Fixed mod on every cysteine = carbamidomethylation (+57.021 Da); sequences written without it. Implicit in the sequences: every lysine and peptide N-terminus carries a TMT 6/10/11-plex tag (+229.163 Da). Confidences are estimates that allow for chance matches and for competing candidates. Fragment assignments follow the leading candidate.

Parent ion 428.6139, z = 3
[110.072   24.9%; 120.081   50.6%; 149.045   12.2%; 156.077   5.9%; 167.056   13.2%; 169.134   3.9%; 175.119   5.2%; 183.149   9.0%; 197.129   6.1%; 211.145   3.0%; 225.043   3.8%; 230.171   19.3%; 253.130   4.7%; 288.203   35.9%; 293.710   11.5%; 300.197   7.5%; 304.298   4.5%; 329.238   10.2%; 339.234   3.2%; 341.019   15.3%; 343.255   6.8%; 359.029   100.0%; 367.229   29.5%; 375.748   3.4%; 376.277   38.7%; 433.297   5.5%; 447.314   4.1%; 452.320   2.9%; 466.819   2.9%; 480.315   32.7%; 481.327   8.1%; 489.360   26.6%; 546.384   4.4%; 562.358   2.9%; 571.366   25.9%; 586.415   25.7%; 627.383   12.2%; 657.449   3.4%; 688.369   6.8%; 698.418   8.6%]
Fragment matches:
y(1) +K: 376.277
y(2) +L: 489.360
y(3) +P: 586.415
y(3)²⁺: 293.710
y(4) +A: 657.449
b(1) +H: 367.229
b(2) +L: 480.315
b(3) +F: 627.383
b(4) +A: 698.418
a(1): 339.234
a(2): 452.320
int(PL-CO): 183.149
int(PL): 211.145
Imm-H: 110.072
Imm-F: 120.081
tag ion: 230.171
Peptide: HLFAPLK
Est. probability: 0.99
Mass error: +2.4 ppm; Explained intensity: 50%; Cleavages seen: 6 of 6; Neutral mass: 1282.820 Da; Order not fixed by the main ion series: none

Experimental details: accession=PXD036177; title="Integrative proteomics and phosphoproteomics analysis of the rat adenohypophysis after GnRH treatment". Organism: Rattus norvegicus. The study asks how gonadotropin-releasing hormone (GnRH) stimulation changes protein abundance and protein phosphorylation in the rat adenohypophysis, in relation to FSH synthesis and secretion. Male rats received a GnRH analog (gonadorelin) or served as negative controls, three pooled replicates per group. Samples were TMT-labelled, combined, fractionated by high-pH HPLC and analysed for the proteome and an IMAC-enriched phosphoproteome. Experimental condition: material: adenohypophysis; multiplexed conditions: negative control and GnRH (gonadorelin) treated. The sample was digested using trypsin. Which instrument and fragmentation? Q Exactive HF and HCD.